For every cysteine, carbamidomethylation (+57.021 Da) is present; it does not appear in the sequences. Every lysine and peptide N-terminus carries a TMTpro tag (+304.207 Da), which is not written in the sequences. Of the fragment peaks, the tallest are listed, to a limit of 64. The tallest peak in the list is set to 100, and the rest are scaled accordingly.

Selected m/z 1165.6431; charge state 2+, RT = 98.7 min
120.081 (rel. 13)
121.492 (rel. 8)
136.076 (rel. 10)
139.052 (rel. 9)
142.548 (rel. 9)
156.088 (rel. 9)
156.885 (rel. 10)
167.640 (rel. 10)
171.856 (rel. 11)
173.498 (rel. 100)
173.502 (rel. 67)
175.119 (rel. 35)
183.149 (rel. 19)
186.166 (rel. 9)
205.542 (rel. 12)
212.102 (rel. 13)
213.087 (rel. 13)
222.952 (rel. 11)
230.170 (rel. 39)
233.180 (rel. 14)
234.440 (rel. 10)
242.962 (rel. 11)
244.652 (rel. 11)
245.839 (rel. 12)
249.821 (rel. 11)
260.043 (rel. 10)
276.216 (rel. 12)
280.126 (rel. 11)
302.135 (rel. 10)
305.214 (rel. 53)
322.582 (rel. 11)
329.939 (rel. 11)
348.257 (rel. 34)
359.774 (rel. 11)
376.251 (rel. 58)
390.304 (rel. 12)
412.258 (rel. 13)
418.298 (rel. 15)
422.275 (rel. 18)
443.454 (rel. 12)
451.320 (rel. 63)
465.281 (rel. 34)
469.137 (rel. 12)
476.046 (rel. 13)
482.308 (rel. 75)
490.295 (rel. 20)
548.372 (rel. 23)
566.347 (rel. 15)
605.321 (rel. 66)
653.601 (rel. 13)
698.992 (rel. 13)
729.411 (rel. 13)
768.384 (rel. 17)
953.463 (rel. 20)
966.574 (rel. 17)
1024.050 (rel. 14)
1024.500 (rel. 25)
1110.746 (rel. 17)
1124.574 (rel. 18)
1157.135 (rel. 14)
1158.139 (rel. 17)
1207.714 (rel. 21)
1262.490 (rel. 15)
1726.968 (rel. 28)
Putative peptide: ANDYANAVLQALSNVPPLR
Confidence: 0.99
Formula: C97[13C]7H169N27[15N]2O31 | Calculated monoisotopic mass: 2329.2715 Da | Share of listed intensity explained: 38% | Protein: Ubiquitin carboxyl-terminal hydrolase 39 (Usp39, A6IAA2) | Residues: 231-249 | Order not shown by the fragments: A5-N6, L9-Q10, A11-V15, P16-L18
Fragment matches: y1 175.12, y4 482.31, y9 966.57, y11 1207.71, b1 376.25, b2 490.30, b3 605.32, b4 768.38, b6 953.46, b7 1024.50, y4-NH3 465.28, a1 348.26, p-NH3++ 1157.14, int(AVLQ) 412.26, imm(Y) 136.08, intact tag 305.21

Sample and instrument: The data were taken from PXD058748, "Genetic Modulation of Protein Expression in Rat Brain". Sample organism: Rattus norvegicus. Conditions of this sample: material: whole brain. Protease: trypsin. MS/MS on Orbitrap Fusion, fragmentation by HCD.